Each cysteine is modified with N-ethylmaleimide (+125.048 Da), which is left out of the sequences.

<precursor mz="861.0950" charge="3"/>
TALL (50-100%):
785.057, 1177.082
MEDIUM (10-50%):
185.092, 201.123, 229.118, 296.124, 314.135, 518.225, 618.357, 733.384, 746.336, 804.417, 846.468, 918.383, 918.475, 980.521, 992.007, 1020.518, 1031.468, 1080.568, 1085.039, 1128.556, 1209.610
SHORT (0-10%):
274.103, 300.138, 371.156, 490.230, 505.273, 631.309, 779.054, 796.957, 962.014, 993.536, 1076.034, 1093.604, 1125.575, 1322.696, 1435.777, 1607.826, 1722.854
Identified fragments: 185.092 is internal-PS | 201.123 is a2 | 229.118 is b2 | 274.103 is internal-SEG | 296.124 is internal-EPS-H2O | 314.135 is internal-EPS | 371.156 is internal-PSEG | 505.273 is y4 | 518.225 is internal-PSEGF | 618.357 is y5 | 631.309 is internal-PSEGFI | 733.384 is y6 | 746.336 is b7 | 785.057 is y21³⁺ | 804.417 is y14²⁺ | 846.468 is y7 | 918.475 is y16²⁺ | 992.007 is y17²⁺ | 993.536 is y8 | 1020.518 is y18²⁺ | 1031.468 is b10 | 1076.034 is y19-H2O²⁺ | 1080.568 is y9 | 1085.039 is y19²⁺ | 1128.556 is y20²⁺ | 1177.082 is y21²⁺ | 1209.610 is y10 | 1322.696 is y11 | 1435.777 is y12 | 1607.826 is y14 | 1722.854 is y15
Ranked matches: {"VEPSEGFIDGDLIESFLDLSRDK": "99%"}
Mods: none
Molecular formula: C114H177N27O41
Calculated monoisotopic mass: 2580.2595 Da
Precursor error: +1.4 ppm
Share of listed intensity explained: 90%
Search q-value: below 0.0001
Species: Drosophila melanogaster
Observed mass: 2580.263 Da

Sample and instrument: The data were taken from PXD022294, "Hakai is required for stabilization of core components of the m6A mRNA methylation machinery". Organism of origin: Drosophila melanogaster. Sample conditions: strain: S2R+; material: cells; genotype: control knockdown (lacZ dsRNA). Digestion enzyme: trypsin. Acquisition details: instrument Q Exactive Plus, fragmentation HCD.